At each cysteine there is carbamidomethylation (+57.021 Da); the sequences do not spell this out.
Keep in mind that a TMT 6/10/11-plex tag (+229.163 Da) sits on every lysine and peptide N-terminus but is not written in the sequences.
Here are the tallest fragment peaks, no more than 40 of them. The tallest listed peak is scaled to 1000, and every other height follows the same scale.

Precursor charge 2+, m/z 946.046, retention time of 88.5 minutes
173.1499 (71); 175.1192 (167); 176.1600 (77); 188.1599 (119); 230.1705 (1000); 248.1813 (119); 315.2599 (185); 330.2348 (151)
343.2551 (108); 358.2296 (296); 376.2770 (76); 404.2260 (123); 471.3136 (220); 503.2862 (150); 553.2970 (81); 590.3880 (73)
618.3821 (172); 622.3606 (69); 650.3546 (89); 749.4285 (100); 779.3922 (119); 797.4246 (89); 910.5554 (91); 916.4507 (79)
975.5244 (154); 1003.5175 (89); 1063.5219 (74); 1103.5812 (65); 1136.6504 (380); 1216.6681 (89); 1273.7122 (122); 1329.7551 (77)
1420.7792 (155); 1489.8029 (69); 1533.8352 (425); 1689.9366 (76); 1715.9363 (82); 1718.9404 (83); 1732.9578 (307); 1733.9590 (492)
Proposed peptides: {"QLFHPEQLITGK, carrying a sodium ion in place of a proton (+21.982 Da) at an undetermined site": "90%"}
Neutral mass: 1890.077 Da
Matched peaks: 376.2770 y1 | 1136.6504 y8 | 1273.7122 y9 | 1420.7792 y10 | 358.2296 b1 | 471.3136 b2 | 618.3821 b3 | 1003.5175 b6 | 330.2348 a1 | 590.3880 a3 | 975.5244 a6 | 230.1705 whole tag

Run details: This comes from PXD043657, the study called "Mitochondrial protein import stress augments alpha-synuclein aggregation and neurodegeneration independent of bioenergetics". The sample was sourced from Mus musculus. The sample: material: spinal cord, Triton X-100 insoluble fraction; extract: 0.5% Triton X-100 insoluble fraction. The proteins had been digested by trypsin. Note that the instrument was Orbitrap Fusion Lumos.